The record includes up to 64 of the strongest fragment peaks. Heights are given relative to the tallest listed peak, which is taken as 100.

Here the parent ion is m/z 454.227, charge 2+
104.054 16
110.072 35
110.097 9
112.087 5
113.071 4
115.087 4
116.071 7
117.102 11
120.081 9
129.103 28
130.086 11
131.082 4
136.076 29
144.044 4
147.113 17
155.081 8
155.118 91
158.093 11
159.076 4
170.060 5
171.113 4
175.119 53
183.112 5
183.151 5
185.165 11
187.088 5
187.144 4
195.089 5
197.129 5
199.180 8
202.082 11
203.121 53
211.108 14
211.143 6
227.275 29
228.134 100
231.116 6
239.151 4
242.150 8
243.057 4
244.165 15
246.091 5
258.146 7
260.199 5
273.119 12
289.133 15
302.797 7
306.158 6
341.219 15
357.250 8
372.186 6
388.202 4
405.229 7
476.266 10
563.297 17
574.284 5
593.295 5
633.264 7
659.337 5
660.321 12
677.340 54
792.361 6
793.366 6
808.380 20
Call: VMNSAVMR
Probability: 0.99
Modifications: none
Monoisotopic mass: 906.4415 Da
Share of listed intensity explained: 33%
Backbone bonds with an ion: 7 of 7
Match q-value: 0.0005
Protein's organism: Homo sapiens
Residues whose order the peaks leave open: none
Fragment annotation:
175.119 → y1
306.158 → y2
405.229 → y3
476.266 → y4
563.297 → y5
677.340 → y6
808.380 → y7
231.116 → b2
158.093 → y1-NH3
289.133 → y2-NH3
388.202 → y3-NH3
203.121 → a2
258.146 → internal-SAV
273.119 → internal-NSA
372.186 → internal-NSAV
104.054 → imm(M)
112.087 → imm(R-NH3)

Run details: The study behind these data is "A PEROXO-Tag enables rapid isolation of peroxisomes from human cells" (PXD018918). In terms of species, the sample is from Homo sapiens. Conditions of this sample: strain: HEK293T; material: whole-cell lysate; extract: none (whole-cell digest); pool: Control-PEROXO and HA-PEROXO cells combined, high pH fractionated. The protease here was trypsin. MS/MS acquired on Q Exactive HF-X.